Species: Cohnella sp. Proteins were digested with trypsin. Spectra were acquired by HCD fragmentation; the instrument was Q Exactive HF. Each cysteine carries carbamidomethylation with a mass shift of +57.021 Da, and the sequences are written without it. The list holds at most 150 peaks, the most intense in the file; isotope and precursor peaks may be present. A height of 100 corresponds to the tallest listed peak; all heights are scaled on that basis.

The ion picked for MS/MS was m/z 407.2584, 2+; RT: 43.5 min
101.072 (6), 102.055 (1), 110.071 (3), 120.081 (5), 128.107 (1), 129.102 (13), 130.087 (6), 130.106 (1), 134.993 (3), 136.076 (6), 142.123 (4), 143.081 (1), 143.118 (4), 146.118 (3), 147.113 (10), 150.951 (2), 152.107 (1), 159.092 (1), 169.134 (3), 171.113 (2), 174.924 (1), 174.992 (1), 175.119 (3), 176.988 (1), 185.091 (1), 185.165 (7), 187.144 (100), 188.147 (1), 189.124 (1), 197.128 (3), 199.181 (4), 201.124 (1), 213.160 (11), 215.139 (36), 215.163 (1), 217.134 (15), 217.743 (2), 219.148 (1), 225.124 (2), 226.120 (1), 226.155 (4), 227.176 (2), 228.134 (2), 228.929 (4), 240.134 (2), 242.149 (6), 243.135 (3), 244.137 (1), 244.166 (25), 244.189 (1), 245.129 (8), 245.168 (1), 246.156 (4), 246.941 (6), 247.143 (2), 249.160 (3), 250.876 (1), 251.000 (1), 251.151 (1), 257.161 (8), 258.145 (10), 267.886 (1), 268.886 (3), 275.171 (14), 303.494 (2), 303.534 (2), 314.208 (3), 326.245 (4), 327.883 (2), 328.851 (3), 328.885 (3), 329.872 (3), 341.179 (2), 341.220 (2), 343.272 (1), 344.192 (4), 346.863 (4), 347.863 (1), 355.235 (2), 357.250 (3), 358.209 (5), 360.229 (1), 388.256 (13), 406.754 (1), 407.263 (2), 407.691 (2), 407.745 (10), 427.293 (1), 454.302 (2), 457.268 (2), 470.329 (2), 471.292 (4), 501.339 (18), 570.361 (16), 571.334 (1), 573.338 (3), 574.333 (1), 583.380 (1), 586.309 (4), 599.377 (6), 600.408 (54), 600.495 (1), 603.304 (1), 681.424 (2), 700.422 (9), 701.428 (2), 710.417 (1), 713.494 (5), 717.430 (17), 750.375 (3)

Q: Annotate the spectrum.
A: a_2 (187.144) | b_2 (215.139) | y_2 (244.166) | y_1-H2O (129.102) | y_1 (147.113) | y_6 (700.422) | y_5 (599.377) | y_1-NH3 (130.087) | y_2-H2O (226.155) | b_2-H2O (197.128) | y_3 (357.250) | y_6 isotope (701.428) | y_4 (470.329) | b_4 (457.268) | y_2 isotope (245.168) | immonium E (102.055) | a_2 isotope (188.147) | y_1-H2O isotope (130.106)

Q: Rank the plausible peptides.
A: LTELLPK (confident, 99%)

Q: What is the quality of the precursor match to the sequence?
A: With a calculated m/z of 407.2577, the error comes to +1.8 ppm.

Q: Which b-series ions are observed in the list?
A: b2 and b4.